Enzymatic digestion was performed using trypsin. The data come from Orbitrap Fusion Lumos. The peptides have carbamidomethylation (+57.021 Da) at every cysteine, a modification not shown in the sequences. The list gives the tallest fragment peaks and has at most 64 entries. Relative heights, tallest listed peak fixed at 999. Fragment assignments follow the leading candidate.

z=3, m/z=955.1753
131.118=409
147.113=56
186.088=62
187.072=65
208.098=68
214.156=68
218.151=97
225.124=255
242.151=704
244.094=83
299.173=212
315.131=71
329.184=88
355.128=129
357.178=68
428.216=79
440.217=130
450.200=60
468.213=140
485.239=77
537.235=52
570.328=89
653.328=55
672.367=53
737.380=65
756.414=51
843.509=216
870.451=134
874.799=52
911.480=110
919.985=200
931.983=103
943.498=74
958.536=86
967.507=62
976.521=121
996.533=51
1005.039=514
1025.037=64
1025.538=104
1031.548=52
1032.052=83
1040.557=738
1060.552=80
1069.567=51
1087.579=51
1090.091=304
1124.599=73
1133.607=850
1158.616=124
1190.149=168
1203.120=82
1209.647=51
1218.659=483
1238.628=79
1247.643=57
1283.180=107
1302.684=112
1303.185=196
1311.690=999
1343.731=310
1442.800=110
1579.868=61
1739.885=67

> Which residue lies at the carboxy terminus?
The residue is lysine (K).

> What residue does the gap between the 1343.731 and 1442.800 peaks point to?
With a residue mass of 99.068, valine (V) matches the gap of 99.069.

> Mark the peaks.
147.11 y1 +K
218.15 y2 +A
843.51 y7
958.54 y8 +D
1087.58 y9 +E
1158.62 y10 +A
1343.73 y12 +GK
672.37 y12^2
1442.80 y13 +V
1579.87 y14 +H
1739.89 y15 +C
870.45 y15^2
919.99 y16^2 +V
976.52 y17^2 +I
1005.04 y18^2 +G
1040.56 y19^2 +A
1090.09 y20^2 +V
1133.61 y21^2 +S
1190.15 y22^2 +L
1218.66 y23^2 +G
1283.18 y24^2 +E
1311.69 y25^2 +G
874.80 y25^3
242.15 b2 +LQ
299.17 b3 +G
428.22 b4 +E
485.24 b5 +G
1069.57 y9-H2O
996.53 y18-NH3^2
1031.55 y19-H2O^2
1032.05 y19-NH3^2
1124.60 y21-H2O^2
1209.65 y23-H2O^2
1302.68 y25-H2O^2
1303.19 y25-NH3^2
225.12 b2-NH3
468.21 b5-NH3
214.16 a2
186.09 internal-QG
187.07 internal-GE
244.09 internal-GEG
315.13 internal-QGE
329.18 internal-KAE
357.18 internal-GEGL

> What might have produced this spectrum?
LQGEGLSVAGIVCHVGKAEDREQLVAK
ID confidence: confident, 99%